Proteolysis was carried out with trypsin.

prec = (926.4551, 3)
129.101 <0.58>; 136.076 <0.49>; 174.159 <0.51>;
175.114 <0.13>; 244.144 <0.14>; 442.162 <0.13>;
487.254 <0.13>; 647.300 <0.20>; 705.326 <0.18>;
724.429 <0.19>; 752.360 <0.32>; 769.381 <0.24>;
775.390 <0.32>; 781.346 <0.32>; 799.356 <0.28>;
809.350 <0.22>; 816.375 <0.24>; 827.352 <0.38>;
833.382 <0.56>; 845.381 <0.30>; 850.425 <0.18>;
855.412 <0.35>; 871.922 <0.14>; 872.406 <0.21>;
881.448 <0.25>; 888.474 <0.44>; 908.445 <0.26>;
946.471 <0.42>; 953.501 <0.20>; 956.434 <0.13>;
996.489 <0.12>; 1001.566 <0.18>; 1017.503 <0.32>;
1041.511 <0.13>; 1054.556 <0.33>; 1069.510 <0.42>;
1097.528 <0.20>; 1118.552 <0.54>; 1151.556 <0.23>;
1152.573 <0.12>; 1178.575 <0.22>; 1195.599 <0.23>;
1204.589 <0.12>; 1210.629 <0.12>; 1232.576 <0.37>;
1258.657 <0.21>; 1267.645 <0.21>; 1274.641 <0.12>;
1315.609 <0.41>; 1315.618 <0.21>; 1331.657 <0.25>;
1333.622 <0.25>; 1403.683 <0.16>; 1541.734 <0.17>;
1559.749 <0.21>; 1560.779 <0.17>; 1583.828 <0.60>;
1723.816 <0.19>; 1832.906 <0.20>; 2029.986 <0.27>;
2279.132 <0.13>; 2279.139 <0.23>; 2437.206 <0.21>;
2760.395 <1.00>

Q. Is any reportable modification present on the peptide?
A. Yes. On the peptide: oxidation on M21.

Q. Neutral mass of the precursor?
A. 2776.343 Da. Working: subtract the proton mass 1.00728 from the m/z, then multiply by 3.

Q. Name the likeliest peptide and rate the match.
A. YPWLSHGDLYTLGGVTAIQEM(ox)QGPK
Reliability: 99%

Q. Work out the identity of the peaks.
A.
129.10	y1-H2O
136.08	imm. Y
705.33	y6
752.36	b13 2+
769.38	y7-CH4SO
833.38	y7
871.92	b16-H2O 2+
946.47	y8
953.50	y9-CH4SO
956.43	b8
1017.50	y9
1041.51	a9
1054.56	y10-CH4SO
1069.51	b9
1118.55	y10
1232.58	b10
1274.64	y12
1315.61	b11-H2O
1331.66	y13
1333.62	b11

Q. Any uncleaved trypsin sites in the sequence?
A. None were missed.

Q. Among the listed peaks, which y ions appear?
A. y6, y7, y8, y9, y10, y12 and y13.